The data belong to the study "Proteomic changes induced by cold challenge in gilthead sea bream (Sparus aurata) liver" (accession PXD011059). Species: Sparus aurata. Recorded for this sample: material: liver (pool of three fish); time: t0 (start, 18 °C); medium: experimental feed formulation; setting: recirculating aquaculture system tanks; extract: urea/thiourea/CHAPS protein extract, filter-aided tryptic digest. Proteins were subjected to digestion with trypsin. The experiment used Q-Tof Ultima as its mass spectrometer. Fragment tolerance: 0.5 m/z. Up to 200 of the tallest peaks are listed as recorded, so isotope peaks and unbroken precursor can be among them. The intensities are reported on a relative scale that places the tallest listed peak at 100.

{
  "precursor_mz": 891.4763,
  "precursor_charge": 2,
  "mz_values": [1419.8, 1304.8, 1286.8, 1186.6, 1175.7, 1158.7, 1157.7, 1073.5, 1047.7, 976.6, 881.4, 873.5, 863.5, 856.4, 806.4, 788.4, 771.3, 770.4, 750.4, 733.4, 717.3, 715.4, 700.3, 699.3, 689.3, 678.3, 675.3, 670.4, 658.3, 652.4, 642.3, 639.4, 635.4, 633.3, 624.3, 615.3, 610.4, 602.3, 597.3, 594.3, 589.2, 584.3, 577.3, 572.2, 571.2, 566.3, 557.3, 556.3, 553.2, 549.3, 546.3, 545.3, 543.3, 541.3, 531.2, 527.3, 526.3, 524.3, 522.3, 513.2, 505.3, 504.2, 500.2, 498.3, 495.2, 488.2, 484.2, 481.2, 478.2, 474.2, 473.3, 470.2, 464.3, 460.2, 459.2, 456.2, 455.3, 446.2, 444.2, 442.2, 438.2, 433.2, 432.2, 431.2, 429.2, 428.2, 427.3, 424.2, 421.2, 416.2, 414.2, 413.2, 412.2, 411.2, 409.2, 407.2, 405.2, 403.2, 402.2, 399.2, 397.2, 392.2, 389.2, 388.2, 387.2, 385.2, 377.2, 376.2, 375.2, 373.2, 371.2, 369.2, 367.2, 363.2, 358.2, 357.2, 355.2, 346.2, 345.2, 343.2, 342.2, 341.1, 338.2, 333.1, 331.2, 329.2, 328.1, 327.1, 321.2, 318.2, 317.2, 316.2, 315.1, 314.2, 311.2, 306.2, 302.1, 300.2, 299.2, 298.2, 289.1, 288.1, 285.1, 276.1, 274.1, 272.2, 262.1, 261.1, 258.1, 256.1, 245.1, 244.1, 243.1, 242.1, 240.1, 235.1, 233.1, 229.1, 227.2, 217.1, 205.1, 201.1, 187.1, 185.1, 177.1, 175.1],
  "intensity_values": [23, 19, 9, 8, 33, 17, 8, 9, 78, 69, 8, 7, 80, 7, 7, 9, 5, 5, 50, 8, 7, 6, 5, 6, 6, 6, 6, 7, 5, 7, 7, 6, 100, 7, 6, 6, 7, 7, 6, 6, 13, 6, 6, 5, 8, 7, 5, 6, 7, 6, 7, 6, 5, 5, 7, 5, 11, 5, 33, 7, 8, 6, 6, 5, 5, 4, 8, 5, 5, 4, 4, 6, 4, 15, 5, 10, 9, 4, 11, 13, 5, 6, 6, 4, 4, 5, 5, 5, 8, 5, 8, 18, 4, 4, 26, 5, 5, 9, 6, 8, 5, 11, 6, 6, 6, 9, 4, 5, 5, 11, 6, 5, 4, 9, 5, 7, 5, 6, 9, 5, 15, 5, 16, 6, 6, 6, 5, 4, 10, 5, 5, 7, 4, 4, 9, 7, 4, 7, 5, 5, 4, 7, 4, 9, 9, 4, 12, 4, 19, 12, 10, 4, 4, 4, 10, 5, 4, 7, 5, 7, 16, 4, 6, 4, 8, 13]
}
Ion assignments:
175.1 → y1 +R
338.2 → y2 +Y
409.2 → y3 +A
522.3 → y4 +L
635.4 → y5 +I
750.4 → y6 +D
863.5 → y7 +I
976.6 → y8 +I
1047.7 → y9 +A
1175.7 → y10 +Q
1304.8 → y11 +E
1419.8 → y12 +D
205.1 → b2 +GF
262.1 → b3 +G
363.2 → b4 +T
478.2 → b5 +D
806.4 → b8 +EQA
321.2 → y2-NH3
392.2 → y3-NH3
505.3 → y4-NH3
733.4 → y6-NH3
1157.7 → y10-H2O
1158.7 → y10-NH3
1286.8 → y11-H2O
187.1 → b2-H2O
244.1 → b3-H2O
245.1 → b3-NH3
345.2 → b4-H2O
460.2 → b5-H2O
589.2 → b6-H2O
717.3 → b7-H2O
788.4 → b8-H2O
177.1 → a2
Proposed peptides: {"GFGTDEQAIIDILAYR": 0.99}
PTMs: none
Theoretical neutral mass: 1780.8996 Da
Mass error: +21.6 ppm
Matched intensity: 47%
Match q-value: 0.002
Organism: Sparus aurata
Measured neutral mass: 1780.938 Da
Stretches of unproven order: G1-F2